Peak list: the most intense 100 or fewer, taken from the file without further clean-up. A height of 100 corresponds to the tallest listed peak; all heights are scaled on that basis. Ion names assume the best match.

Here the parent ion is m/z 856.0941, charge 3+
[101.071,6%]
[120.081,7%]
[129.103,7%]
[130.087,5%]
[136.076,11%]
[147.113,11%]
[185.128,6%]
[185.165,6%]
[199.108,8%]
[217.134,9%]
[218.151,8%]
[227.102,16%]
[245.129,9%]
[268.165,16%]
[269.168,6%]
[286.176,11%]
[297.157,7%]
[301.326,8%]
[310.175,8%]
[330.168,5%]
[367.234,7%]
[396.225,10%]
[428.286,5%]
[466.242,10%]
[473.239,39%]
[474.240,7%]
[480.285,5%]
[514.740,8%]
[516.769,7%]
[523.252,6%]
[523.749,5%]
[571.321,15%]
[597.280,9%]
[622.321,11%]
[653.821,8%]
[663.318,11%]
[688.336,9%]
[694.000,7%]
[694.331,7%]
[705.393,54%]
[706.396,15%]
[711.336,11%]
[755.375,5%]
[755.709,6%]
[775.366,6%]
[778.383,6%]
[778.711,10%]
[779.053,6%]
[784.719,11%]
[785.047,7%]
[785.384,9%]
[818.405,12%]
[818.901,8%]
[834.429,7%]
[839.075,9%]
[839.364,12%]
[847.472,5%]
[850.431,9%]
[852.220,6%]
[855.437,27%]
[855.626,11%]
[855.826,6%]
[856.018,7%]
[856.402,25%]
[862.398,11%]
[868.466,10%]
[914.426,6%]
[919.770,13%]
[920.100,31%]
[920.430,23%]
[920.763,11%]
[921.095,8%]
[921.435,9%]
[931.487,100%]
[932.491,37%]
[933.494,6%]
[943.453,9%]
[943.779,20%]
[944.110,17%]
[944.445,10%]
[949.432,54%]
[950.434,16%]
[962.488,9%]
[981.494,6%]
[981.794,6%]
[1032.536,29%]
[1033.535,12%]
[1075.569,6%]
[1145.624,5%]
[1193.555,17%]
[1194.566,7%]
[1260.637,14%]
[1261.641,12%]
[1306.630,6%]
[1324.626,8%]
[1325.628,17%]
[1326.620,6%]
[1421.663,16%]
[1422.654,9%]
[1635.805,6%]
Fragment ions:
147.113	y1 +K
310.175	y2 +Y
480.285	y4 +AV
705.393	y7 +PGA
834.429	y8 +E
931.487	y9 +P
466.242	y9(2+)
1032.536	y10 +T
516.769	y10(2+)
1145.624	y11 +L
1260.637	y12 +D
688.336	b8
775.366	b9 +S
862.398	b10 +S
949.432	b11 +S
1193.555	b13 +PF
597.280	b13(2+)
1306.630	b14 +L
653.821	b14(2+)
1421.663	b15 +D
711.336	b15(2+)
1635.805	b17 +LT
818.405	b17(2+)
129.103	y1-H2O
130.087	y1-NH3
622.321	y12-NH3(2+)
120.081	b2-NH3(2+)
514.740	b12-H2O(2+)
921.435	a11
850.431	parent-NH3(3+)
199.108	int. TP
217.134	int. PF-CO
227.102	int. PE
245.129	int. PF
297.157	int. PGAA
330.168	int. DLT
396.225	int. PGAAV
473.239	int. PFLD
523.252	int. PEPGAA
136.076	imm. Y
474.240	int. PFLD M+1
706.396	y7 M+1
818.901	b17(2+) M+1
932.491	y9 M+1
933.494	y9 M+2
950.434	b11 M+1
1033.535	y10 M+1
1194.566	b13 M+1
1261.641	y12 M+1
1422.654	b15 M+1
Sequences that fit:
  RVSGGSGSSSSPFLDLTPEPGAAVYK, firm
Monoisotopic mass: 2565.2711 Da
Mass error: -4.1 ppm
Source protein: PH and SEC7 domain-containing protein 1 (Psd, Q5DTT2)
Location: 734-759
Measured neutral mass: 2565.260 Da

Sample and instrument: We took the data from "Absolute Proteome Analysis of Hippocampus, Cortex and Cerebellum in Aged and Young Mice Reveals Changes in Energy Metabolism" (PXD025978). The analysed material came from Mus musculus. Sample details: strain: C57BL/10J; extract: SDS lysate, MED FASP LysC and trypsin digest. The protease here was trypsin. Fragmentation was carried out by HCD, with Q Exactive HF as the instrument.